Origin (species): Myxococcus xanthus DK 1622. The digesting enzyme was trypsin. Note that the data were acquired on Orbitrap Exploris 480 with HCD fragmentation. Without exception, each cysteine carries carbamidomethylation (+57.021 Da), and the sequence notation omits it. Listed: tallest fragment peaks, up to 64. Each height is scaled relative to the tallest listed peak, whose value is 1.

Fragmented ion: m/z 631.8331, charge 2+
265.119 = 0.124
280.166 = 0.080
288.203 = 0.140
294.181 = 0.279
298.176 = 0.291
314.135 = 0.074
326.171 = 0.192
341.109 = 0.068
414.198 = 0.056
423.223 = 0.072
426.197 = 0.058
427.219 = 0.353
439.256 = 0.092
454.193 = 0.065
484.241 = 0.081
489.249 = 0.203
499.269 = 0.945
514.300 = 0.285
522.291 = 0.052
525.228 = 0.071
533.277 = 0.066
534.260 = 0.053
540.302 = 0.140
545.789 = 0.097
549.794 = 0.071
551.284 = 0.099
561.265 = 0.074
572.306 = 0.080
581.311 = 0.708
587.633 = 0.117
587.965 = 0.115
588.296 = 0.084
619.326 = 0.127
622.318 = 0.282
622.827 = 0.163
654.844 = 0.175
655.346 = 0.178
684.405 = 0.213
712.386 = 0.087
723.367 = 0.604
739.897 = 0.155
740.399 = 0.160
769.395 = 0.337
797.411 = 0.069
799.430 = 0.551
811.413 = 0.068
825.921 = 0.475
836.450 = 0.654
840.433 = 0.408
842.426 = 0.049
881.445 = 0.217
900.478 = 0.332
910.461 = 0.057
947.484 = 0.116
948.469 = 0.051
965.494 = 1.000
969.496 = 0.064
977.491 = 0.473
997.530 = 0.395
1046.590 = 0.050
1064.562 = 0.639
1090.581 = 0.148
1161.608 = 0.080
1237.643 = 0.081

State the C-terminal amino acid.
K, lysine.

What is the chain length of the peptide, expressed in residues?
Peptide length = 11 residues.

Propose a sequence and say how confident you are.
TPVELTAQEFK, 99%

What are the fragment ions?
280.166 -> b3-H2O, 294.181 -> y2, 298.176 -> b3, 326.171 -> internal PVE, 423.223 -> y3, 427.219 -> b4, 439.256 -> internal PVEL, 522.291 -> b5-H2O, 533.277 -> y4-H2O, 534.260 -> y4-NH3, 540.302 -> b5, 551.284 -> y4, 572.306 -> y10-H2O(2+), 581.311 -> y10(2+), 622.318 -> y5, 622.827 -> p-H2O(2+), 712.386 -> b7, 723.367 -> y6, 836.450 -> y7, 947.484 -> y8-H2O, 948.469 -> y8-NH3, 965.494 -> y8, 969.496 -> b9, 1064.562 -> y9, 1161.608 -> y10
Likely co-fragmented peptide: LQGDGLAFIHAGGTLHER (3+), giving 414.198 -> b4, 769.395 -> y7, 840.433 -> y8, 977.491 -> y9, 1090.581 -> y10, 1237.643 -> y11